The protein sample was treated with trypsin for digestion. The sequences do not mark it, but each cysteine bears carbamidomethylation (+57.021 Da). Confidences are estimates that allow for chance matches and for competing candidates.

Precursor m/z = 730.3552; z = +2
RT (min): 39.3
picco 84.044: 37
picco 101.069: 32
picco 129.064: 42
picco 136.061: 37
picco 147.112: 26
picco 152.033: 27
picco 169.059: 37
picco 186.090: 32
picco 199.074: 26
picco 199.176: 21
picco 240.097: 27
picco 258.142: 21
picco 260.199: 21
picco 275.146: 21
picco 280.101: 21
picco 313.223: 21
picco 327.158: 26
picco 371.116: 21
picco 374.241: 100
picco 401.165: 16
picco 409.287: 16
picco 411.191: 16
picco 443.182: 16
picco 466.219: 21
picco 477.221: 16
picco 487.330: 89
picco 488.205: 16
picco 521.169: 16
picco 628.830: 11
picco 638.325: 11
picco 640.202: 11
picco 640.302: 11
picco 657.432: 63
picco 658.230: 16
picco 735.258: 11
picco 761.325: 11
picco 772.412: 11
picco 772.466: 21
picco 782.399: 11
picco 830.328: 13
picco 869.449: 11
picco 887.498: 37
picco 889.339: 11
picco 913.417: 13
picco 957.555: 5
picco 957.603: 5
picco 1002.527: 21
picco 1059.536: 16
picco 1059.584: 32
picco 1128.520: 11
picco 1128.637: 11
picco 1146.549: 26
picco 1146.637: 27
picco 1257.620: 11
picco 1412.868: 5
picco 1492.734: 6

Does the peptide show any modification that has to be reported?
No, none to report.

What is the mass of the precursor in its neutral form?
Computed: 1458.696 Da. Method: (m/z − 1.00728) × 2.

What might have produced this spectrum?
1) GQQSGDDDGLLGGLK (99%)

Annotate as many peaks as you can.
147.112 y1 +K; 260.199 y2 +L; 374.241 y4 +GG; 487.330 y5 +L; 657.432 y7 +GL; 772.466 y8 +D; 887.498 y9 +D; 1002.527 y10 +D; 1059.536 y11 +G; 1146.549 y12 +S; 186.090 b2 +GQ; 401.165 b4 +QS; 869.449 y9-H2O; 1128.520 y12-H2O; 1257.620 y13-NH3; 628.830 y13-H2O++; 169.059 b2-NH3; 84.044 Imm-Q-NH3; 101.069 Imm-Q

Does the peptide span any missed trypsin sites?
Zero missed sites.

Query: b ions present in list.
b2 and b4.

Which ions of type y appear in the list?
y1, y2, y4, y5, y7, y8, y9, y10, y11 and y12.

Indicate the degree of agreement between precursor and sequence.
The computed m/z is 730.3548; the error is therefore +0.5 ppm.